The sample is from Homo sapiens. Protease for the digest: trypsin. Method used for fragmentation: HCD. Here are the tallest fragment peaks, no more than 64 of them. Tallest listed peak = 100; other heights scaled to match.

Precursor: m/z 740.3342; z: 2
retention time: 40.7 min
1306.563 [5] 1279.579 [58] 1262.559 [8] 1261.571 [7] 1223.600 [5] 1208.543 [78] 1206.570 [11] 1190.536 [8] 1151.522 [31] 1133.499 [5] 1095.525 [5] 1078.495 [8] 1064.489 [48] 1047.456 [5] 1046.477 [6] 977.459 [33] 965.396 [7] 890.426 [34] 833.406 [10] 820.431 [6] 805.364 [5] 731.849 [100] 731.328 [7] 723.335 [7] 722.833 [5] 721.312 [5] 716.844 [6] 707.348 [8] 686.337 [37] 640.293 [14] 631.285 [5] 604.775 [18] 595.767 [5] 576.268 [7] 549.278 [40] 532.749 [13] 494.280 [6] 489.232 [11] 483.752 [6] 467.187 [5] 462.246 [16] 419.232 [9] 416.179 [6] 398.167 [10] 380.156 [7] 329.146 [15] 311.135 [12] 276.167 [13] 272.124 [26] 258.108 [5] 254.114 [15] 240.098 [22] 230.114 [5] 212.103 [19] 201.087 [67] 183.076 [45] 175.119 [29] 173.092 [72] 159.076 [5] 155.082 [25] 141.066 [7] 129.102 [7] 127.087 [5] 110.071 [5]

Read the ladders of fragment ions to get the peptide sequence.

The uncharged mass of the precursor at m/z 740.3342 (2+) is 1478.654 Da.

Here is the y series, read from the C-terminus and starting from water plus a proton (19.018):
y1 175.119: +156.101 = R
y2 276.167: +101.048 = T
y3 462.246: +186.079 = W
y4 549.278: +87.032 = S
y5 686.337: +137.059 = H
y6 833.406: +147.069 = F
y7 890.426: +57.020 = G
y8 977.459: +87.033 = S
y9 1064.489: +87.030 = S
y10 1151.522: +87.033 = S
y11 1208.543: +57.021 = G
y12 1279.579: +71.036 = A
Subtracting the last y ion from MH+: 200.08 = possibly A + E

The b series goes from the N-terminus, and its starting value is a proton (1.007):
b2 201.087: +200.080 = possibly A + E
b3 272.124: +71.037 = A
b4 329.146: +57.022 = G
b5 416.179: +87.033 = S

Partial sequence: [gap 200.080]AGSSSGFHSWTR.

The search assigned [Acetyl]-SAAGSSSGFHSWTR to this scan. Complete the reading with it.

[Acetyl]-SA weighs 200.080, for the gap of 200.080.
Total: 1478.654 Da calculated, 1478.654 Da from the precursor.

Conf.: 99%
Assignments: 110.071: imm(H), 173.092: a2, 175.119: y1, 183.076: b2-H2O, 201.087: b2, 254.114: b3-H2O, 272.124: b3, 276.167: y2, 311.135: b4-H2O, 329.146: b4, 398.167: b5-H2O, 416.179: b5, 462.246: y3, 489.232: y8²⁺, 532.749: y9²⁺, 549.278: y4, 576.268: y10²⁺, 595.767: y11-H2O²⁺, 604.775: y11²⁺, 631.285: y12-H2O²⁺, 640.293: y12²⁺, 686.337: y5, 731.328: precursor-H2O²⁺, 833.406: y6, 890.426: y7, 977.459: y8, 1046.477: y9-H2O, 1047.456: y9-NH3, 1064.489: y9, 1151.522: y10, 1190.536: y11-H2O, 1208.543: y11, 1261.571: y12-H2O, 1262.559: y12-NH3, 1279.579: y12